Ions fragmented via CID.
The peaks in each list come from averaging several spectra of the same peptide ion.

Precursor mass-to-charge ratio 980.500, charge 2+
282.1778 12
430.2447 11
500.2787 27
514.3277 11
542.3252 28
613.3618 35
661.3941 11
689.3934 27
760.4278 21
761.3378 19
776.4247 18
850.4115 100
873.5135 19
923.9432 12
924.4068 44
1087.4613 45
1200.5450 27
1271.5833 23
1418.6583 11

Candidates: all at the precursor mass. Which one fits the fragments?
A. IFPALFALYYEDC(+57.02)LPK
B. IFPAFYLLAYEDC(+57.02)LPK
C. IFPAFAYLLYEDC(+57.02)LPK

(A)
A count of matched b and y ions gives 12 for A, 4 for B and 4 for C.

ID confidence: firm
Peak identities:
ion	m/z
internal PAL	282.1778
internal PALFA	500.2787
a5+	514.3277
b5+	542.3252
internal PALFAL	613.3618
a6+	661.3941
b6+	689.3934
b7+	760.4278
y6+	761.3378
y14++	850.4115
b8+	873.5135
y15++	923.9432
y7+	924.4068
y8+	1087.4613
y9+	1200.5450
y10+	1271.5833
y11+	1418.6583